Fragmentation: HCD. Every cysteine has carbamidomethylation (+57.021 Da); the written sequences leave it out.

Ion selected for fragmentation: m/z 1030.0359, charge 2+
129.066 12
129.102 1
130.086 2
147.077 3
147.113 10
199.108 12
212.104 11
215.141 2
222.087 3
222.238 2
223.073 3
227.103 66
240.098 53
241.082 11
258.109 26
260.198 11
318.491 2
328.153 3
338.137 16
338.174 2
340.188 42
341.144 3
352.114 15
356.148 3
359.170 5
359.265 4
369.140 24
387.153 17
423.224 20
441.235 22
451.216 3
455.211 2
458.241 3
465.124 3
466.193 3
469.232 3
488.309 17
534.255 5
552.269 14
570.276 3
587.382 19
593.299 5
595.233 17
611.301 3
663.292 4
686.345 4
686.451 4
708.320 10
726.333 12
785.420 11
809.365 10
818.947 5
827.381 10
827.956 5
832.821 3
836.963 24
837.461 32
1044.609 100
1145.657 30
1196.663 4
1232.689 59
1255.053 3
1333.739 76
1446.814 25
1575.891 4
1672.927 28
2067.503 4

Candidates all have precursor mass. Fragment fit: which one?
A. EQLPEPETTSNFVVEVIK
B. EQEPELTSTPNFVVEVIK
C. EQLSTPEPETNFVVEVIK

B, sequence EQEPELTSTPNFVVEVIK.

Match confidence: 99%
Fragment matches:
147.113,y1
260.198,y2
359.265,y3
488.309,y4
587.382,y5
686.451,y6
1044.609,y9
1145.657,y10
1232.689,y11
1333.739,y12
1446.814,y13
1672.927,y15
836.963,y15^2+
258.109,b2
387.153,b3
726.333,b6
827.381,b7
129.102,y1-H2O
130.086,y1-NH3
827.956,y15-H2O^2+
240.098,b2-H2O
241.082,b2-NH3
369.140,b3-H2O
466.193,b4-H2O
595.233,b5-H2O
708.320,b6-H2O
809.365,b7-H2O
199.108,internal TP
212.104,internal PN
215.141,internal LT
227.103,internal EP
338.137,internal EPE-H2O
340.188,internal PEL
356.148,internal EPE
359.170,internal PNF
441.235,internal PELT
458.241,internal PNFV
469.232,internal EPEL
837.461,y15^2+ isotope